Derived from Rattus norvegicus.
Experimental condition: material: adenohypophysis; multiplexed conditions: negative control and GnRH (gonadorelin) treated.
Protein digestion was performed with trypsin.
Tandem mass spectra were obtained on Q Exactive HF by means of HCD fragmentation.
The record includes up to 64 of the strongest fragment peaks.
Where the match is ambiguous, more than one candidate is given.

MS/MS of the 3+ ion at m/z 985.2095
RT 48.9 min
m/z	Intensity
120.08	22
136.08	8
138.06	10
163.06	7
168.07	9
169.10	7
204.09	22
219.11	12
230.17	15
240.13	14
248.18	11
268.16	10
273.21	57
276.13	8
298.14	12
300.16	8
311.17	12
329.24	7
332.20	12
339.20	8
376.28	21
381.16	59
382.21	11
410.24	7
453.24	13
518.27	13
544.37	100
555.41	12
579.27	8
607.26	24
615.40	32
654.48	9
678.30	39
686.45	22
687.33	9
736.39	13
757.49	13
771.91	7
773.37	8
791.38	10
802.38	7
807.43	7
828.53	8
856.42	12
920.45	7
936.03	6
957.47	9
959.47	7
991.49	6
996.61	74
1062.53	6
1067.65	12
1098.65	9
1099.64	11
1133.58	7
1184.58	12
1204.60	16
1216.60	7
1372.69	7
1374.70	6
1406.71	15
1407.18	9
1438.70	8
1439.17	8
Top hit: AFLADPSAFAAAAPVAAATTAAPAAAAAPAK[+229.1629], confident, 99%
Theoretical neutral mass: 2952.5912 Da
Precursor error: +5.2 ppm
Share of listed intensity explained: 51%
Bonds covered: 17 of 30
Precursor neutral mass: 2952.607 Da
Stretches of unproven order: A1-F2, A4-D5, P6-A8, P14-A21, P23-A24, P29-A30
Fragment matches: y1 376.28; y3 544.37; y4 615.40; y5 686.45; y6 757.49; y7 828.53; y9 996.61; y10 1067.65; b2 219.11; b3 332.20; b5 518.27; b8 773.37; b9 920.45; b10 991.49; b11 1062.53; b12 1133.58; b13 1204.60; int AP 169.10; int AAP 240.13; int APV 268.16; int LAD 300.16; int AAAP 311.17; int AAPV 339.20; int PAAAA 382.21; int PVAAA 410.24; int PAAAAA 453.24; immonium F 120.08; intact tag 230.17